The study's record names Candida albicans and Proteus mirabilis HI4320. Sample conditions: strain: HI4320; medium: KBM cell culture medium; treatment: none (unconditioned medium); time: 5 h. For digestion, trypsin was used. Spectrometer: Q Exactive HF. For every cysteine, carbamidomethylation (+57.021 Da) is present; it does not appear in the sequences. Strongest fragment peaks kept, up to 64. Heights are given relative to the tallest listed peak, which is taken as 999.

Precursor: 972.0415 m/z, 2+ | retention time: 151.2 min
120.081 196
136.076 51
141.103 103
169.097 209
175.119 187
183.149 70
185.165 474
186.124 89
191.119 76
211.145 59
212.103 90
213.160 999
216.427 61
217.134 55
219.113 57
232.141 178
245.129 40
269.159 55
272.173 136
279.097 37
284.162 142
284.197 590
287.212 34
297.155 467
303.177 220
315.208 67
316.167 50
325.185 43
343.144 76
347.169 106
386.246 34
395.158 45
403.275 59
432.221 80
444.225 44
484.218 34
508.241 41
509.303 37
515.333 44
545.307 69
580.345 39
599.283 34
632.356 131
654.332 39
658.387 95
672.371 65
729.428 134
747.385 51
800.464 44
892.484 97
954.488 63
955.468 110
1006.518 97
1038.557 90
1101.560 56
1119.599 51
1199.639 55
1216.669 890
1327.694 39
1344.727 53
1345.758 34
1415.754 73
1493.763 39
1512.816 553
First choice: IVAFPAQPLNYALIEQR (confidence 0.99)
Molecular formula: C91H143N23O24
Calculated mass: 1942.0676 Da
Error: +0.4 ppm
Share of listed intensity explained: 73%
Cleavages seen: 13 of 16
Protein: Uncharacterized protein (PMI2919, B4EZM1)
Protein positions: 22-38
Organism: Proteus mirabilis
Stretches of unproven order: I1-V2, P8-N10
Peak assignments:
120.081  Imm-F
136.076  Imm-Y
141.103  int(PA-28)
169.097  int(PA)
175.119  y1
183.149  int(PL-28)
185.165  a2
191.119  int(AF-28)
211.145  int(PL)
213.160  b2
217.134  int(FP-28)
219.113  int(AF)
245.129  int(FP)
284.197  b3
297.155  int(PAQ)
303.177  y2
316.167  int(AFP)
325.185  int(PLN)
432.221  y3
444.225  int(FPAQ)
545.307  y4
658.387  y5
672.371  int(PLNYAL)
729.428  y6
892.484  y7
1199.639  y10-17
1216.669  y10
1327.694  y11-17
1344.727  y11
1415.754  y12
1512.816  y13